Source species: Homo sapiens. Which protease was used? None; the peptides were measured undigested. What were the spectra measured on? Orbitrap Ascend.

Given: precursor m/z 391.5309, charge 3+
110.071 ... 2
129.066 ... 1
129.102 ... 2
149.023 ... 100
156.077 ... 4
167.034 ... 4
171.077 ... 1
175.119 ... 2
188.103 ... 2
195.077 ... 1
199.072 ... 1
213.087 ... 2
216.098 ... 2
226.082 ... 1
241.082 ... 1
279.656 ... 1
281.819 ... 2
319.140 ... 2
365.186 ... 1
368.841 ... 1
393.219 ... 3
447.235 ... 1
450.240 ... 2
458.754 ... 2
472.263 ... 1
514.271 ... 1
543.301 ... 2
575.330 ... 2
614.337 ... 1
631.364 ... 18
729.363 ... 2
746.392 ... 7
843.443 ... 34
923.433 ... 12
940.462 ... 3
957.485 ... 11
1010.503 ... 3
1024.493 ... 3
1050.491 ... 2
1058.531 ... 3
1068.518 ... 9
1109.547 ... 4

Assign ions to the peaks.
ion	m/z
y1 +R	175.119
y6	631.364
y7 +D	746.392
y8 +P	843.443
y8^3+	281.819
y9 +N	957.485
y10 +T	1058.531
b2 +NT	216.098
y4-NH3	472.263
y5-NH3	543.301
y6-NH3	614.337
y7-NH3	729.363
y7-NH3^2+	365.186
y9-NH3	940.462
b2-NH3	199.072
a2	188.103

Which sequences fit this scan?
NTNPDAASRAR
P(correct): 0.99
Next best: none